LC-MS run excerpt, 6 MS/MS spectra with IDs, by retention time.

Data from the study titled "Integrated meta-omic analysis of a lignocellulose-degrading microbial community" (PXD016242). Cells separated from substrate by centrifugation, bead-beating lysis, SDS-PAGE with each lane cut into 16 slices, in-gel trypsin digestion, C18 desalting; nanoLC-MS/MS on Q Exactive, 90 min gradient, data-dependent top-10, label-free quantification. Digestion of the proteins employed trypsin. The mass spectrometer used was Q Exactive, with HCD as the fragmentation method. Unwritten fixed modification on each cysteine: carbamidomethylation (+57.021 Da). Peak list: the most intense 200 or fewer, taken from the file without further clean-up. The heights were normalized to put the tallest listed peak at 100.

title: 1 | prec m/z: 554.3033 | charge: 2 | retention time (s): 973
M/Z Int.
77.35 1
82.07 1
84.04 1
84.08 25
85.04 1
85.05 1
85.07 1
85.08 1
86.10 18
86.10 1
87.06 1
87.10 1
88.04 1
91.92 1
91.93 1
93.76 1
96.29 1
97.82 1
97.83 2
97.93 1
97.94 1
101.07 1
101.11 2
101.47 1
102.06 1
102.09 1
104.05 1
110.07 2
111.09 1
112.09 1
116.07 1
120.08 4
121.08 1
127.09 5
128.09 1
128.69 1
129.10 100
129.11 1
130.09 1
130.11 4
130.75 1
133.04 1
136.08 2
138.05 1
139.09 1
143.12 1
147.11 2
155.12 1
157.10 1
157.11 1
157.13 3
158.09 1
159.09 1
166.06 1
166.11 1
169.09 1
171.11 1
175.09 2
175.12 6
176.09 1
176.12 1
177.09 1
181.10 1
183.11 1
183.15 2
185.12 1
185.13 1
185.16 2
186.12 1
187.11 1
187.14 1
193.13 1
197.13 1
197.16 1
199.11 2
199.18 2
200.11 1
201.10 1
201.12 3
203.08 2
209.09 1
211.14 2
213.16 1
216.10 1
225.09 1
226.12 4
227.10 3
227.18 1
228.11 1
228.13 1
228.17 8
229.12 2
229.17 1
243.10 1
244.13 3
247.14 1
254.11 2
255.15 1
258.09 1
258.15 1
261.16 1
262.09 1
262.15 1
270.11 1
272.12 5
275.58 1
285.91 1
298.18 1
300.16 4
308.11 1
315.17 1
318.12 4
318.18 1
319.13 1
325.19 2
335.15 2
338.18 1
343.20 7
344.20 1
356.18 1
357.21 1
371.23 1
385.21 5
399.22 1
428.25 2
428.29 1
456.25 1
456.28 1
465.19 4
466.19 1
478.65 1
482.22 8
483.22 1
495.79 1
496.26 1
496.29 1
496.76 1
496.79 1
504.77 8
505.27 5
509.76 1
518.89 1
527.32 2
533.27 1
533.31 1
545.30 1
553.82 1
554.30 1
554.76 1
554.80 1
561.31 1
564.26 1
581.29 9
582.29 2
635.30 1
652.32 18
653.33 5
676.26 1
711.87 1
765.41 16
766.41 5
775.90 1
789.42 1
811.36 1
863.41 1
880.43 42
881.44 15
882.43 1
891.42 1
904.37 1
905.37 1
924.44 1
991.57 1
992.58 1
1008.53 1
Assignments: 175.12 y1 +R, 335.15 y2 +C, 482.22 y3 +F, 581.29 y4 +V, 652.32 y5 +A, 765.41 y6 +L, 880.43 y7 +D, 1008.53 y8 +K, 504.77 y8++, 228.17 b2 +VK, 343.20 b3 +D, 456.28 b4 +L, 527.32 b5 +A, 157.11 y1-H2O, 158.09 y1-NH3, 318.12 y2-NH3, 465.19 y3-NH3, 564.26 y4-NH3, 635.30 y5-NH3, 863.41 y7-NH3, 496.26 y8-NH3++, 211.14 b2-NH3, 325.19 b3-H2O, 428.29 a4, 545.30 prec-H2O++, 554.30 prec++, 143.12 int AV-CO, 157.13 int LA-CO, 171.11 int AV, 185.13 int LA, 201.12 int DL-CO, 229.12 int DL, 244.13 int KD, 247.14 int VF, 300.16 int DLA, 308.11 int FC, 318.18 int AVF, 357.21 int KDL, 399.22 int DLAV, 428.25 int KDLA, 84.08 K-NH3 immonium, 86.10 L/I immonium, 88.04 D immonium, 101.11 K immonium, 112.09 R-NH3 immonium, 120.08 F immonium, 129.11 R immonium, 133.04 C(cam) immonium, 87.10 L/I immonium iso1, 121.08 F immonium iso1, 176.12 y1 iso1, 229.17 b2 iso1, 319.13 y2-NH3 iso1, 344.20 b3 iso1, 466.19 y3-NH3 iso1, 483.22 y3 iso1, 496.76 y8-NH3++ iso1, 505.27 y8++ iso1, 554.80 prec++ iso1, 582.29 y4 iso1, 653.33 y5 iso1, 766.41 y6 iso1, 881.44 y7 iso1, 882.43 y7 iso2
Likeliest peptide: VKDLAVFCR
P(correct): 99%
Theoretical neutral mass: 1106.5907 Da; Precursor mass error: +1.3 ppm; Backbone bonds with an ion: 8 of 8; From protein: Type II secretion system F domain-containing protein (Cthe_1105, A3DEF8); Residues: 63-71; Precursor neutral mass: 1106.592 Da

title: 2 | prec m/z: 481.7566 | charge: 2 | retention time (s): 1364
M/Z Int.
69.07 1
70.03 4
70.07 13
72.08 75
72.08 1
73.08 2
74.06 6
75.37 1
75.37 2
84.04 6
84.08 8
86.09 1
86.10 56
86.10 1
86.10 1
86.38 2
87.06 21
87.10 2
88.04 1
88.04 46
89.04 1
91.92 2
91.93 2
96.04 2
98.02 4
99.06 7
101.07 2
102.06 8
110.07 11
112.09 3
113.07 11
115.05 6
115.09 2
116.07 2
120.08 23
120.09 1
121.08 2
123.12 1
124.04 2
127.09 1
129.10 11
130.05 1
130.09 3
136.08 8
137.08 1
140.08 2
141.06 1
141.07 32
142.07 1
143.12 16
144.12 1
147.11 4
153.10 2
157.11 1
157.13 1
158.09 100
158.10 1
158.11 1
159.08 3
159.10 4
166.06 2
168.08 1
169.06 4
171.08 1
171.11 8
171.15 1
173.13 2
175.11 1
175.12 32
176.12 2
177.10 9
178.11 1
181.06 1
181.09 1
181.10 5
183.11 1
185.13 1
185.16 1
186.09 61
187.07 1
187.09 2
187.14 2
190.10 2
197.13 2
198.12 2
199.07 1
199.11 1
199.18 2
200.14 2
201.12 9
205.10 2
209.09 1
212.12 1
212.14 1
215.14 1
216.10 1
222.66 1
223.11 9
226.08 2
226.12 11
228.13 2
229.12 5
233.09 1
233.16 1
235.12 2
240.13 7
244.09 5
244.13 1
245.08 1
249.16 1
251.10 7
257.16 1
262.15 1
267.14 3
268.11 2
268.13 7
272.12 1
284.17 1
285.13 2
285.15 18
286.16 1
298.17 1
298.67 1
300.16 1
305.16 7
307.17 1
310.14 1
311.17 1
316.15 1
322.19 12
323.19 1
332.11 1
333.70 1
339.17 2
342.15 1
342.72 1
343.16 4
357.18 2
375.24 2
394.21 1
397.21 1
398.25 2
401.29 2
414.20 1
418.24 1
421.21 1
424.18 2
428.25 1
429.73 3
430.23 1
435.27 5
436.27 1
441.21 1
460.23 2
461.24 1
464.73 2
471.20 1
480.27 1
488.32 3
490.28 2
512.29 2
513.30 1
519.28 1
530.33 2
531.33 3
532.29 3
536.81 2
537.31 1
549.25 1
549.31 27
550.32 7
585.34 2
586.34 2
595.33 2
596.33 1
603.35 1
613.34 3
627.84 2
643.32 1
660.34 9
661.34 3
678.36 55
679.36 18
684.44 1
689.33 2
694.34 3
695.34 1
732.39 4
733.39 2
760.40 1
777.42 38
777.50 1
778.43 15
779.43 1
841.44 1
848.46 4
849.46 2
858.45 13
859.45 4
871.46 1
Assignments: 175.12 y1 +R, 322.19 y2 +F, 435.27 y3 +L, 549.31 y4 +N, 678.36 y5 +E, 777.42 y6 +V, 848.46 y7 +A, 186.09 b2 +NA, 285.15 b3 +V, 414.20 b4 +E, 157.11 y1-H2O, 305.16 y2-NH3, 418.24 y3-NH3, 532.29 y4-NH3, 660.34 y5-H2O, 760.40 y6-NH3, 168.08 b2-H2O, 169.06 b2-NH3, 267.14 b3-H2O, 268.13 b3-NH3, 87.06 a1, 158.09 a2, 257.16 a3, 143.12 int AV-CO, 171.11 int AV, 200.14 int NL-CO, 201.12 int VE-CO, 216.10 int EN-CO, 226.08 int EN-H2O, 228.13 int NL, 229.12 int VE, 244.09 int EN, 300.16 int AVE, 339.17 int ENL-H2O, 343.16 int VEN, 357.18 int ENL, 72.08 V immonium, 84.04 E-H2O immonium, 86.10 L/I immonium, 102.06 E immonium, 112.09 R-NH3 immonium, 120.08 F immonium, 73.08 V immonium iso1, 121.08 F immonium iso1, 144.12 int AV-CO iso1, 176.12 y1 iso1, 187.09 b2 iso1, 286.16 b3 iso1, 323.19 y2 iso1, 436.27 y3 iso1, 550.32 y4 iso1, 679.36 y5 iso1, 778.43 y6 iso1, 779.43 y6 iso2, 849.46 y7 iso1
Likeliest peptide: NAVENLFR
P(correct): 99%
Theoretical neutral mass: 961.4981 Da; Precursor mass error: +0.5 ppm; Backbone bonds with an ion: 7 of 7; From protein: Glycerol-1-phosphate dehydrogenase [NAD(P)] (Sn-glycerol-1-phosphate dehydrogenase) (G-1-P dehydrogenase)(Enantiomeric glycerophosphate synthase) (COPRO5265_0587, B5Y844); Residues: 196-203; Precursor neutral mass: 961.499 Da

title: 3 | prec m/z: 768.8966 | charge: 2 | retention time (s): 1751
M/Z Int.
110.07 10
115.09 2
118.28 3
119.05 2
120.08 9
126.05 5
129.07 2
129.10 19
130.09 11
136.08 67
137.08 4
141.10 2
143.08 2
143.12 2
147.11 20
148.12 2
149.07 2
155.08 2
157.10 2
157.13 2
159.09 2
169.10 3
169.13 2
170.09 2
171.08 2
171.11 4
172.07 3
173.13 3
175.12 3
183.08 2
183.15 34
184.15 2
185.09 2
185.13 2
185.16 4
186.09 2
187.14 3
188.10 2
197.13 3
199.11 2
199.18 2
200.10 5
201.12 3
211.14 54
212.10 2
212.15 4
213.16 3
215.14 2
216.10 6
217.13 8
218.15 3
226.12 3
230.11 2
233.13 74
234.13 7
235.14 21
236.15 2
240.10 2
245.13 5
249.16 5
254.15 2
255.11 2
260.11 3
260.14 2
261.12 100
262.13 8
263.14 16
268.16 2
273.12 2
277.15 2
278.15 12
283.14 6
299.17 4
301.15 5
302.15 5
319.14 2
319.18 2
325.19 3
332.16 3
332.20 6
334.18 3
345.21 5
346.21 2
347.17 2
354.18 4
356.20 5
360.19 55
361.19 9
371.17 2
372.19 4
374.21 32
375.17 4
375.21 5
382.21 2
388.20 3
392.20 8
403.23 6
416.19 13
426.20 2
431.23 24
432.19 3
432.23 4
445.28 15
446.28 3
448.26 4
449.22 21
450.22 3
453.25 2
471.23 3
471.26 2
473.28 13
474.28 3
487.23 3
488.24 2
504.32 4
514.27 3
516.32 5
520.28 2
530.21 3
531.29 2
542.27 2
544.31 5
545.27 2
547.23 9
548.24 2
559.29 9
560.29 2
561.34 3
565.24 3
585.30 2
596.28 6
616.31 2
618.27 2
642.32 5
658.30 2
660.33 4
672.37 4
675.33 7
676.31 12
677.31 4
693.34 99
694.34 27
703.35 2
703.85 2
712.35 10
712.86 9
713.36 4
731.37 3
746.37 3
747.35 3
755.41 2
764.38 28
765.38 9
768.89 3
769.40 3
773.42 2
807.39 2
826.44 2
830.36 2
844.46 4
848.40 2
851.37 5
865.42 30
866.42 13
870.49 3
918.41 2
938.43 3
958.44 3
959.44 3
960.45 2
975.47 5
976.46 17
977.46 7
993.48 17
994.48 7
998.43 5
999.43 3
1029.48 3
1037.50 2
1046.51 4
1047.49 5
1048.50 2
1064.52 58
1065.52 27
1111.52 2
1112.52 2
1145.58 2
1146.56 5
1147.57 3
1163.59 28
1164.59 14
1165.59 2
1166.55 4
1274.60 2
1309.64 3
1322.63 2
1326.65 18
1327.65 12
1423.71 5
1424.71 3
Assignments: 147.11 y1 +K, 278.15 y2 +M, 392.20 y3 +N, 449.22 y4 +G, 596.28 y5 +F, 693.34 y6 +P, 764.38 y7 +A, 865.42 y8 +T, 993.48 y9 +Q, 1064.52 y10 +A, 1163.59 y11 +V, 1326.65 y12 +Y, 1423.71 y13 +P, 712.35 y13++, 211.14 b2 +IP, 374.21 b3 +Y, 473.28 b4 +V, 544.31 b5 +A, 672.37 b6 +Q, 773.42 b7 +T, 844.46 b8 +A, 129.10 y1-H2O, 130.09 y1-NH3, 260.14 y2-H2O, 261.12 y2-NH3, 375.17 y3-NH3, 432.19 y4-NH3, 676.31 y6-NH3, 747.35 y7-NH3, 848.40 y8-NH3, 975.47 y9-H2O, 976.46 y9-NH3, 488.24 y9-H2O++, 1046.51 y10-H2O, 1047.49 y10-NH3, 1146.56 y11-NH3, 703.35 y13-H2O++, 356.20 b3-H2O, 755.41 b7-H2O, 826.44 b8-H2O, 183.15 a2, 445.28 a4, 516.32 a5, 768.89 prec++, 141.10 int AP-CO, 143.12 int VA-CO, 169.10 int AP, 171.11 int VA, 172.07 int GN, 200.10 int AQ, 212.10 int QT-H2O, 217.13 int PF-CO, 230.11 int QT, 235.14 int YV-CO, 245.13 int PF, 263.14 int YV, 283.14 int AQT-H2O, 299.17 int VAQ, 301.15 int AQT, 302.15 int PFG, 319.14 int FGN, 334.18 int YVA, 360.19 int PYV, 372.19 int AQTA, 416.19 int PFGN, 431.23 int PYVA, 547.23 int PFGNM, 559.29 int PYVAQ, 660.33 int PYVAQT, 120.08 F immonium, 136.08 Y immonium, 137.08 Y immonium iso1, 148.12 y1 iso1, 184.15 a2 iso1, 212.15 b2 iso1, 236.15 int YV-CO iso1, 262.13 y2-NH3 iso1, 361.19 int PYV iso1, 375.21 b3 iso1, 432.23 int PYVA iso1, 446.28 a4 iso1, 450.22 y4 iso1, 474.28 b4 iso1, 548.24 int PFGNM iso1, 560.29 int PYVAQ iso1, 677.31 y6-NH3 iso1, 694.34 y6 iso1, 712.86 y13++ iso1, 713.36 y13++ iso2, 765.38 y7 iso1, 769.40 prec++ iso1, 866.42 y8 iso1, 977.46 y9-NH3 iso1, 994.48 y9 iso1, 1048.50 y10-NH3 iso1, 1065.52 y10 iso1, 1147.57 y11-NH3 iso1, 1164.59 y11 iso1, 1165.59 y11 iso2, 1327.65 y12 iso1, 1424.71 y13 iso1
Likeliest peptide: IPYVAQTAPFGNMK
P(correct): 99%
Theoretical neutral mass: 1535.7806 Da; Precursor mass error: -1.3 ppm; Backbone bonds with an ion: 13 of 13; From protein: Thiamine pyrophosphate TPP-binding domain-containing protein (Cthe_2393, A3DI16); Residues: 185-198; Precursor neutral mass: 1535.779 Da

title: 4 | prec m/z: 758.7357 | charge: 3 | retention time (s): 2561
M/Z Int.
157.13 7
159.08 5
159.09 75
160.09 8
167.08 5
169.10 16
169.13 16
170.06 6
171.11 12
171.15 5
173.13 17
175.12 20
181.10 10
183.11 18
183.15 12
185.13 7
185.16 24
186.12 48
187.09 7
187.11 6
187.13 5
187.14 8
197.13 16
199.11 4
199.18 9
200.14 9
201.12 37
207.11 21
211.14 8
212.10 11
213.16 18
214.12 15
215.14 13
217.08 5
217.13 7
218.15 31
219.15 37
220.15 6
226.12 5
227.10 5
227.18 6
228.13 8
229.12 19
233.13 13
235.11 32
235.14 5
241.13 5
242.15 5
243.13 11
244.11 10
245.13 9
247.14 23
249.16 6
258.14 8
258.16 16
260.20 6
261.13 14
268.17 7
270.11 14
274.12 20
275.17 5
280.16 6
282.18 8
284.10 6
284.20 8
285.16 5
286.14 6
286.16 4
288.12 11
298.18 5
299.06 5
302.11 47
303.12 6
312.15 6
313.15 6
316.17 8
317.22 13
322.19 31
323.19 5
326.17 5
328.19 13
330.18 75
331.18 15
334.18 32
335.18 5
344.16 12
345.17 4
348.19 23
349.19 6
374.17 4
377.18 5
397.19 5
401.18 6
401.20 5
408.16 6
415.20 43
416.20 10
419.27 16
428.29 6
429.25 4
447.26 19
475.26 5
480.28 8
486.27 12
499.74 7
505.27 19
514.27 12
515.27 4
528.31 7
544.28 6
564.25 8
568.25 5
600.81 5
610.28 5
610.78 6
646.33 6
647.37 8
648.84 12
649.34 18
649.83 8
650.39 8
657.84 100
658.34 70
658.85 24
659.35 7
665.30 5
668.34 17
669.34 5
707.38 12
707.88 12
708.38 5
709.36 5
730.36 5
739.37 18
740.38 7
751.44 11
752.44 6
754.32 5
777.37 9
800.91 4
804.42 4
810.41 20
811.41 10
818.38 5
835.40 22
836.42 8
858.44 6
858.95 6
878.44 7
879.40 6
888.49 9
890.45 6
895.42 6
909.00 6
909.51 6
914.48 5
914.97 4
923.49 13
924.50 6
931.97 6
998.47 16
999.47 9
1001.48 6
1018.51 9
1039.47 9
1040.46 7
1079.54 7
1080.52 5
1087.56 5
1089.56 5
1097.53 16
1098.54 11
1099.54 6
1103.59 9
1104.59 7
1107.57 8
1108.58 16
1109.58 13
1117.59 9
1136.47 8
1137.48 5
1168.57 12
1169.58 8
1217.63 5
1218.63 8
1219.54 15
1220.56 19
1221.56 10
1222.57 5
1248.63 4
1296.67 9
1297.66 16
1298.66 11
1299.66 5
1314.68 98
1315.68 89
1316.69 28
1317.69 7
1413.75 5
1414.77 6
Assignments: 218.15 y2 +AK, 317.22 y3 +V, 480.28 y4 +Y, 650.39 y6 +GI, 751.44 y7 +T, 888.49 y8 +H, 1103.59 y10 +TN, 1217.63 y11 +N, 1314.68 y12 +P, 657.84 y12++, 1413.75 y13 +V, 707.38 y13++, 914.48 y16++ +LDW, 201.12 b2 +IS, 348.19 b3 +F, 447.26 b4 +V, 200.14 y2-H2O, 600.81 y11-NH3++, 1296.67 y12-H2O, 1297.66 y12-NH3, 648.84 y12-H2O++, 649.34 y12-NH3++, 183.11 b2-H2O, 330.18 b3-H2O, 429.25 b4-H2O, 173.13 a2, 419.27 a4, 313.15 int PNT, 316.17 int SFV-H2O, 328.19 int VLD, 334.18 int SFV, 401.18 int DWV, 415.20 int LDW, 475.26 int FVLD, 514.27 int VLDW, 564.25 int PNTNH, 665.30 int PNTNHT, 159.09 W immonium, 160.09 W immonium iso1, 331.18 b3-H2O iso1, 335.18 int SFV iso1, 349.19 b3 iso1, 416.20 int LDW iso1, 515.27 int VLDW iso1, 649.83 y12-NH3++ iso1, 658.34 y12++ iso1, 658.85 y12++ iso2, 659.35 y12++ iso3, 707.88 y13++ iso1, 708.38 y13++ iso2, 752.44 y7 iso1, 914.97 y16++ iso1, 1104.59 y10 iso1, 1218.63 y11 iso1, 1298.66 y12-NH3 iso1, 1299.66 y12-NH3 iso2, 1315.68 y12 iso1, 1316.69 y12 iso2, 1317.69 y12 iso3
Likeliest peptide: ISFVLDWVPNTNHTGIYVAK
P(correct): 99%
Theoretical neutral mass: 2273.1845 Da; Precursor mass error: +0.4 ppm; Backbone bonds with an ion: 13 of 19; From protein: NMT1/THI5 like domain protein (Cthe_2117, A3DH95); Residues: 45-64; Precursor neutral mass: 2273.185 Da

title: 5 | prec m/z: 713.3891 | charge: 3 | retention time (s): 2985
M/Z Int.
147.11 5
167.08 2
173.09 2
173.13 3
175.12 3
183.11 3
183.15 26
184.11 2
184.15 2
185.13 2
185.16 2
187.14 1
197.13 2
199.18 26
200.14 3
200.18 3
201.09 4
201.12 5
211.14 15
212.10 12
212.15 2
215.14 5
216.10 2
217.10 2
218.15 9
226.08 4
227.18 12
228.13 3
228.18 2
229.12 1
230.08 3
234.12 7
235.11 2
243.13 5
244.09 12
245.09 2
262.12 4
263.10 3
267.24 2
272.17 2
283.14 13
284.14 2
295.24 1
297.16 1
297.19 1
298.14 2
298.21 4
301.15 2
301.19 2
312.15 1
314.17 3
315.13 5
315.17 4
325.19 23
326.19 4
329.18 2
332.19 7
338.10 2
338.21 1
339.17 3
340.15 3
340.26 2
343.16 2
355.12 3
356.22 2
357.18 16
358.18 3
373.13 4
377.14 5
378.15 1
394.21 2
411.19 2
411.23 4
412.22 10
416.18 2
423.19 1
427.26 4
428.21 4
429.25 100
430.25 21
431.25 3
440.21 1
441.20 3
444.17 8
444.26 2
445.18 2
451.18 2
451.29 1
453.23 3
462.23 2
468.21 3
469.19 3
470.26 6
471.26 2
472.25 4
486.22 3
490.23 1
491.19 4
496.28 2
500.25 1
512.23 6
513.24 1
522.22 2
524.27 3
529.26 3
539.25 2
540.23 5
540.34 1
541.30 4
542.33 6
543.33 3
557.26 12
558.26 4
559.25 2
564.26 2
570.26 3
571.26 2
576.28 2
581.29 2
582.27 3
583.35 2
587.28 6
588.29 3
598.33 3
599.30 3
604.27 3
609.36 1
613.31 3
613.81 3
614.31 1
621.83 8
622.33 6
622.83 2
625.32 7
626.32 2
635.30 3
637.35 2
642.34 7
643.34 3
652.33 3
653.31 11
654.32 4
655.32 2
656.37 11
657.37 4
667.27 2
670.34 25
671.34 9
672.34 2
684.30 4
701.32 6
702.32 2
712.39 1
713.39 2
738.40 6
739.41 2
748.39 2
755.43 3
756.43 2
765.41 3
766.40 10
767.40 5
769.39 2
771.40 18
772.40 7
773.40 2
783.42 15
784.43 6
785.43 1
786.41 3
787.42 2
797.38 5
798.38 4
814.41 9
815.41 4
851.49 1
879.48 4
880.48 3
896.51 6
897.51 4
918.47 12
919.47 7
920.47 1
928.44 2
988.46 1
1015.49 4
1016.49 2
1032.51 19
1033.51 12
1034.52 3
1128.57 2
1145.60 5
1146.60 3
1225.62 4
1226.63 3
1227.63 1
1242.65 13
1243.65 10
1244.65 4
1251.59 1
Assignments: 147.11 y1 +K, 218.15 y2 +A, 332.19 y3 +N, 429.25 y4 +P, 542.33 y5 +I, 656.37 y6 +N, 771.40 y7 +D, 918.47 y8 +F, 1032.51 y9 +N, 1145.60 y10 +L, 1242.65 y11 +P, 621.83 y11++, 227.18 b2 +LI, 298.21 b3 +A, 427.26 b4 +E, 541.30 b5 +N, 670.34 b6 +E, 783.42 b7 +L, 896.51 b8 +L, 200.14 y2-H2O, 201.12 y2-NH3, 315.17 y3-NH3, 411.23 y4-H2O, 412.22 y4-NH3, 1015.49 y9-NH3, 1128.57 y10-NH3, 1225.62 y11-NH3, 613.31 y11-NH3++, 524.27 b5-NH3, 652.33 b6-H2O, 653.31 b6-NH3, 765.41 b7-H2O, 766.40 b7-NH3, 879.48 b8-NH3, 199.18 a2, 755.43 a7, 713.39 prec+++, 173.09 int AE-CO, 183.15 int LP-CO, 184.11 int PN-CO, 185.13 int IA, 201.09 int AE, 211.14 int LP, 212.10 int PN, 215.14 int EL-CO, 216.10 int EN-CO, 226.08 int EN-H2O, 228.13 int LN, 230.08 int DN, 234.12 int NF-CO, 235.11 int FD-CO, 243.13 int EL, 244.09 int EN, 262.12 int NF, 263.10 int FD, 283.14 int PNA, 314.17 int IAE, 315.13 int AEN, 325.19 int PLN, 338.21 int ELL-H2O, 339.17 int NEL-H2O, 343.16 int DNI, 355.12 int ENE-H2O, 356.22 int ELL, 357.18 int NEL, 373.13 int ENE, 377.14 int NFD, 428.21 int IAEN, 440.21 int DNIP, 444.17 int AENE, 470.26 int NELL, 472.25 int PLNF, 486.22 int ENEL, 490.23 int LNFD, 491.19 int NFDN, 587.28 int PLNFD, 701.32 int PLNFDN, 184.15 int LP-CO iso1, 200.18 a2 iso1, 212.15 int LP iso1, 228.18 b2 iso1, 245.09 int EN iso1, 284.14 int PNA iso1, 326.19 int PLN iso1, 358.18 int NEL iso1, 378.15 int NFD iso1, 430.25 y4 iso1, 431.25 y4 iso2, 445.18 int AENE iso1, 471.26 int NELL iso1, 543.33 y5 iso1, 588.29 int PLNFD iso1, 613.81 y11-NH3++ iso1, 614.31 y11-NH3++ iso2, 622.33 y11++ iso1, 622.83 y11++ iso2, 654.32 b6-NH3 iso1, 655.32 b6-NH3 iso2, 657.37 y6 iso1, 671.34 b6 iso1, 672.34 b6 iso2, 702.32 int PLNFDN iso1, 756.43 a7 iso1, 767.40 b7-NH3 iso1, 772.40 y7 iso1, 773.40 y7 iso2, 784.43 b7 iso1, 785.43 b7 iso2, 880.48 b8-NH3 iso1, 897.51 b8 iso1, 919.47 y8 iso1, 920.47 y8 iso2, 1016.49 y9-NH3 iso1, 1033.51 y9 iso1, 1034.52 y9 iso2, 1146.60 y10 iso1, 1226.63 y11-NH3 iso1, 1227.63 y11-NH3 iso2, 1243.65 y11 iso1, 1244.65 y11 iso2
Likeliest peptide: LIAENELLPLNFDNIPNAK
P(correct): 99%
Theoretical neutral mass: 2137.1419 Da; Precursor mass error: +1.7 ppm; Backbone bonds with an ion: 17 of 18; From protein: Extracellular solute-binding protein family 1 (Cthe_0747, A3DDF3); Residues: 95-113; Precursor neutral mass: 2137.145 Da

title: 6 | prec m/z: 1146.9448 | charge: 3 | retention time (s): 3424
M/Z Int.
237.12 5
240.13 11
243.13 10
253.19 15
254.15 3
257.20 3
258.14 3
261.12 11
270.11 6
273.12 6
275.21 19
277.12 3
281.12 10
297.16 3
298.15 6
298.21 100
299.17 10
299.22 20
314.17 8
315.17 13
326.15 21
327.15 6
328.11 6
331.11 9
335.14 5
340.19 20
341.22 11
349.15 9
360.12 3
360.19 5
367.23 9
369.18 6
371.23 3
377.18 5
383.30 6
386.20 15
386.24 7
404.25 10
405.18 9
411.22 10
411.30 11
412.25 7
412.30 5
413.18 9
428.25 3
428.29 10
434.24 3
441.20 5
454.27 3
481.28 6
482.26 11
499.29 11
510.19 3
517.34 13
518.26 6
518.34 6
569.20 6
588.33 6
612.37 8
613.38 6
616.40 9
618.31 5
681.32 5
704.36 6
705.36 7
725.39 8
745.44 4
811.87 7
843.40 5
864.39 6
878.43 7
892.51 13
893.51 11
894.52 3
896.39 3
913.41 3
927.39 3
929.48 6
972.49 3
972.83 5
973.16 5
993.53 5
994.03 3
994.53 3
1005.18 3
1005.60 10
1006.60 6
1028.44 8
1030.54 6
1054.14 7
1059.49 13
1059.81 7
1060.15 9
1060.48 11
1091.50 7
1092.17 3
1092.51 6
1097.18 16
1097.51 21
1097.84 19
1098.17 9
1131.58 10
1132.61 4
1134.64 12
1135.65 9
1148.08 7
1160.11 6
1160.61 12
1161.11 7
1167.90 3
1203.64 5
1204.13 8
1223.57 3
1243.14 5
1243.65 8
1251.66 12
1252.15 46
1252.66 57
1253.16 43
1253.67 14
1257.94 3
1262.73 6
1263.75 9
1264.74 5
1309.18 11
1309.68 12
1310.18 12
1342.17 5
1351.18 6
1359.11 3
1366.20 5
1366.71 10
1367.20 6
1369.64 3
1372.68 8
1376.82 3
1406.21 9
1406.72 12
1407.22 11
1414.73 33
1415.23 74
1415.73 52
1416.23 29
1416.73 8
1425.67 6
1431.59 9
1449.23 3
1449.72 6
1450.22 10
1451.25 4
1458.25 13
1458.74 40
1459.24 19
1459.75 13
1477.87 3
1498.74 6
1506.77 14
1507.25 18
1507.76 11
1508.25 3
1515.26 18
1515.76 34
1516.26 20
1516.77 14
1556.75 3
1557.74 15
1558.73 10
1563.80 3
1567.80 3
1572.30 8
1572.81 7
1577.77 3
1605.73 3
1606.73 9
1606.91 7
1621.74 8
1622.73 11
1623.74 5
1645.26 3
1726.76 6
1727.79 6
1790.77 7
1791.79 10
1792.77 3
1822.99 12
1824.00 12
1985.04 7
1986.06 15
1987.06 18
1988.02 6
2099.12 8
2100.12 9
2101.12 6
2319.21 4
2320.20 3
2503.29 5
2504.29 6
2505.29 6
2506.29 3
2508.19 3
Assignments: 275.21 y2 +KK, 404.25 y3 +E, 517.34 y4 +L, 616.40 y5 +V, 745.44 y6 +E, 892.51 y7 +F, 1005.60 y8 +I, 1134.64 y9 +E, 1262.73 y10 +K, 1985.04 y16, 1251.66 y21++, 298.21 b3 +AII, 411.30 b4 +I, 612.37 b6 +NS, 257.20 y2-H2O, 386.24 y3-H2O, 1243.14 y21-NH3++, 1449.23 y25-NH3++, 1160.61 b12-H2O, 383.30 a4, 297.16 int INS-H2O, 315.17 int INS, 326.15 int PNN, 341.22 int IIN, 371.23 int LKE, 405.18 int PSGY, 413.18 int NSPN, 428.25 int IINS, 518.26 int PSGYI, 681.32 int PSGYIY, 299.22 b3 iso1, 327.15 int PNN iso1, 412.30 b4 iso1, 518.34 y4 iso1, 613.38 b6 iso1, 893.51 y7 iso1, 894.52 y7 iso2, 1006.60 y8 iso1, 1135.65 y9 iso1, 1243.65 y21-NH3++ iso1, 1986.06 y16 iso1, 1987.06 y16 iso2
Likeliest peptide: AIIINSPNNPSGYIYSEETLKEIFEVLEKK
P(correct): 90%
Theoretical neutral mass: 3437.7970 Da; Precursor mass error: +4.5 ppm; Backbone bonds with an ion: 14 of 29; From protein: Aminotransferase (Cthe_0580, A3DCY7); Residues: 172-201; Precursor neutral mass: 3437.813 Da